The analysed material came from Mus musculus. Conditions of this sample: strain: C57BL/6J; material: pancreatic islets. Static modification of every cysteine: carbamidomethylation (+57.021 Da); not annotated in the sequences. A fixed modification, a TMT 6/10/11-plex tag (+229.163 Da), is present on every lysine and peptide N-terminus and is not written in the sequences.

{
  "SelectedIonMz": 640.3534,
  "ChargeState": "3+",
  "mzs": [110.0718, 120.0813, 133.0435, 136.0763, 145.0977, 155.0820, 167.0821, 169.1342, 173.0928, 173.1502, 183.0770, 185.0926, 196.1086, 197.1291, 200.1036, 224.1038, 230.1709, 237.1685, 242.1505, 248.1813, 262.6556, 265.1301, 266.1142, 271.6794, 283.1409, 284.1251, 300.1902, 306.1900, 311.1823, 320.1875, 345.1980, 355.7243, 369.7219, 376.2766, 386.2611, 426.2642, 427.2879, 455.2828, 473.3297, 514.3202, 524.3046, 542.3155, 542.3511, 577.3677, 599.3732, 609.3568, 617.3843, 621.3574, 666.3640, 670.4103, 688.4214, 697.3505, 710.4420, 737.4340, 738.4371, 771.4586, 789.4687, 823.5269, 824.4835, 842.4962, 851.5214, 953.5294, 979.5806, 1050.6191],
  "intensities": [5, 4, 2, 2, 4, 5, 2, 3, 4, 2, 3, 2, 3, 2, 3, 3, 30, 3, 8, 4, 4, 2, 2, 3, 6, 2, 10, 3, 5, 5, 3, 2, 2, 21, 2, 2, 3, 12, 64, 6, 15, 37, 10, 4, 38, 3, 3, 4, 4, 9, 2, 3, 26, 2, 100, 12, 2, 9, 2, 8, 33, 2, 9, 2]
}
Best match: PQSPVIQATAGS[Phospho]PK (confidence 99%)
PTMs: phosphorylation on S12
Monoisotopic mass: 1918.0331 Da
Mass error: +2.8 ppm
Explained intensity: 84%
Backbone bonds with an ion: 9 of 13
Measured neutral mass: 1918.038 Da
Ion assignments: AT-CO internal at 145.0977 | AT-H2O internal at 155.0820 | SP-H2O internal at 167.0821 | PV-CO internal at 169.1342 | AT internal at 173.0928 | SP internal at 185.0926 | PV internal at 197.1291 | QA internal at 200.1036 | cleaved tag at 230.1709 | y2²⁺ at 237.1685 | IQ internal at 242.1505 | y3-H3PO4²⁺ at 271.6794 | y4-H3PO4²⁺ at 300.1902 | y1 at 376.2766 | a2 at 427.2879 | b2 at 455.2828 | y2 at 473.3297 | a3 at 514.3202 | b3-H2O at 524.3046 | b3 at 542.3155 | y3-H3PO4 at 542.3511 | y4-H3PO4 at 599.3732 | b4-H2O at 621.3574 | y5-H3PO4 at 670.4103 | y4 at 697.3505 | a5 at 710.4420 | b5 at 738.4371 | y6-H3PO4 at 771.4586 | a6 at 823.5269 | y7-H3PO4 at 842.4962 | b6 at 851.5214 | b7 at 979.5806 | b8 at 1050.6191